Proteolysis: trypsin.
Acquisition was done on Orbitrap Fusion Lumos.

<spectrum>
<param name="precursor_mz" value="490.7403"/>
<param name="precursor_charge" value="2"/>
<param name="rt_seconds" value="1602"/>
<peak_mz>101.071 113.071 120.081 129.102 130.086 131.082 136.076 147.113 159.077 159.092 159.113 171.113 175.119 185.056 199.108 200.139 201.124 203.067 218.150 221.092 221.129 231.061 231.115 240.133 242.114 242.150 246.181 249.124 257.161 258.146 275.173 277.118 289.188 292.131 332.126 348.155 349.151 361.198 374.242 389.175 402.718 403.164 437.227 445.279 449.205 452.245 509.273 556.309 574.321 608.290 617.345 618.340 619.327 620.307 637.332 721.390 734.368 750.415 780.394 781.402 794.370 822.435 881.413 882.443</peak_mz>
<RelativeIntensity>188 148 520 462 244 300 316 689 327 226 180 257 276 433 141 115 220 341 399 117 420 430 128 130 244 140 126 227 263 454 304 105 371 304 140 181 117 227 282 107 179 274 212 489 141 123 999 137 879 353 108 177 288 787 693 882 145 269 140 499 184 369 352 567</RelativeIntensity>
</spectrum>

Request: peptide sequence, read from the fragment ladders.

From precursor m/z 490.7403 and charge 2+, the neutral mass comes to 979.466 Da.

Reading the y ions from the C-terminus, with water plus a proton (19.018) as the start:
y1 147.113: +128.095 = K
y2 218.150: +71.037 = A
y3 289.188: +71.038 = A
y5 509.273: +220.085 = a mass that would fit G + Y
y6 637.332: +128.059 = Q
y7 750.415: +113.083 = L/I
The whole peptide (MH+) lies 230.06 above the last y ion, matching perhaps D + D

So far the sequence reads [230.06 Da]LQ[220.085 Da]AAK, with masses in place of the unread parts. L = Leu or Ile.

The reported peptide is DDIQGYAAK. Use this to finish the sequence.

230.06: DD, 230.054 by calculation
220.085: GY, 220.085 by calculation
Its calculated mass is 979.461 Da, and the precursor gives 979.466.

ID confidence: 0.99
What each peak is: y1 at 147.113, y2 at 218.150, y3 at 289.188, y5 at 509.273, y6 at 637.332, y7 at 750.415, b2 at 231.061, y1-18 at 129.102, y1-17 at 130.086, y2-18 at 200.139, y2-17 at 201.124, y6-17 at 620.307, a2 at 203.067, internal GYA at 292.131, internal QGY at 349.151, Imm-Q at 101.071, Imm-Y at 136.076